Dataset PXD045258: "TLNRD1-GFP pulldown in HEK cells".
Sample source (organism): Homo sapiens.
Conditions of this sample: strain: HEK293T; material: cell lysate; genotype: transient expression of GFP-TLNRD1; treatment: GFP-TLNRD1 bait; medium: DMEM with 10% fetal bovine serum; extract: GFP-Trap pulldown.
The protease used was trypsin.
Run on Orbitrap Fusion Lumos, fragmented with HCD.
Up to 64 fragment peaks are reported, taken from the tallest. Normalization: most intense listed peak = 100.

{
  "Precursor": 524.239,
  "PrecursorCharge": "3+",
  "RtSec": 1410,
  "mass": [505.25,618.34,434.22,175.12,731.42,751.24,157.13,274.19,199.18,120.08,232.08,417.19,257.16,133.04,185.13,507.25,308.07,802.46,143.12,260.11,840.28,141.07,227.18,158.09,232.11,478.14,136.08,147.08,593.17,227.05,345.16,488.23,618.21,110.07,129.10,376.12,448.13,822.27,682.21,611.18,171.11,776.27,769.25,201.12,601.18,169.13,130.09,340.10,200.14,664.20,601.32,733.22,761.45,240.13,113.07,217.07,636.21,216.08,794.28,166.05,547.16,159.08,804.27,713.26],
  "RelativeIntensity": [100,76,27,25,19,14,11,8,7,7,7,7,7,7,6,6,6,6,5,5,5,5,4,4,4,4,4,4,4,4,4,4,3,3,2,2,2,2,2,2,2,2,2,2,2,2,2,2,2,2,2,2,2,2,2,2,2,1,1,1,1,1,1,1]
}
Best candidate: C[+57.0215]M[+15.9949]STS[+27.9949]ASALLAC[+57.0215]VR
Est. probability: 0.75
Lower-ranked matches: C[+57.0215]M[+15.9949]S[+27.9949]TSASALLAC[+57.0215]VR (0.05)
These differ only in where the modification sits.
From protein: Talin rod domain-containing protein 1 (TLNRD1, Q9H1K6)
Protein positions: 220-233
Taxon: Homo sapiens
Neutral mass: 1569.695 Da
Explained peaks (top candidate): a1 (133.04), int AS-H2O (141.07), int AL-CO (157.13), y1-NH3 (158.09), int AS (159.08), y1 (175.12), int AL (185.13), int LL-CO (199.18), int LL (227.18), int AC[+57.0215] (232.08), int C[+57.0215]V-CO (232.11), y2-NH3 (257.16), int C[+57.0215]V (260.11), y2 (274.19), b2 (308.07), int LAC[+57.0215] (345.16), y3-NH3 (417.19), y3 (434.22), b4-H2O (478.14), y4-NH3 (488.23), y4 (505.25), b5-H2O (593.17), y5-NH3 (601.32), b5 (611.18), y5 (618.34), b6-H2O (664.20), b6 (682.21), y6 (731.42), b7-H2O (751.24), b7 (769.25), y7 (802.46), b8-H2O (822.27), b8 (840.28)